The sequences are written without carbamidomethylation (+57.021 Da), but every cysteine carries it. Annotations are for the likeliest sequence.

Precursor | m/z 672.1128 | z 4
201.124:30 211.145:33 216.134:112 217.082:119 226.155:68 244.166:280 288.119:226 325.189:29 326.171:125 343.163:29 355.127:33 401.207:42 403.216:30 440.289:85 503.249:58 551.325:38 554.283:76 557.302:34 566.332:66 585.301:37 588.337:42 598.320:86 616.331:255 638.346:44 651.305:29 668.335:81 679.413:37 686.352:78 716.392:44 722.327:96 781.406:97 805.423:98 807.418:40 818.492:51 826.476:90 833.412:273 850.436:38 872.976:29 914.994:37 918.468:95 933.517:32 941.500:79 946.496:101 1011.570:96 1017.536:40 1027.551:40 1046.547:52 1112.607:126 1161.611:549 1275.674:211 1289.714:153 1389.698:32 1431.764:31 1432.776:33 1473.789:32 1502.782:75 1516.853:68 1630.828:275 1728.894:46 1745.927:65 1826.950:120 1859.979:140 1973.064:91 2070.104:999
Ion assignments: int(LP) at 211.15, b2 at 216.13, int(SE) at 217.08, y2-H2O at 226.16, y2 at 244.17, int(SEA) at 288.12, int(QPV) at 325.19, int(PLD) at 326.17, int(LDN) at 343.16, int(SEAL) at 401.21, y4 at 440.29, b5 at 503.25, y5-NH3 at 551.33, int(PLDLD) at 554.28, b11^2+ at 585.30, a6 at 588.34, b6-H2O at 598.32, b6 at 616.33, int(PMDHLQ) at 722.33, y14-H2O^2+ at 807.42, y7 at 818.49, b8 at 826.48, y15^2+ at 872.98, y8 at 933.52, b9 at 941.50, y9-H2O at 1046.55, y10 at 1161.61, y11 at 1289.71, y13 at 1516.85, y16 at 1859.98, y17 at 1973.06, y18 at 2070.10
Peptide matches:
* SKSEALPLDLDNIKPMDHLQPVPK | 0.99
Molecular formula: C119H197N31O37S
Calculated monoisotopic mass: 2684.4207 Da
Bond coverage: 13 of 23
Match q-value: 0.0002
From protein: Respiratory growth induced protein 1 (RGI1, Q59KG2)
Species: Candida albicans
Observed mass: 2684.422 Da

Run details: Species: Candida albicans. Protease for the digest: trypsin. Run on Q Exactive.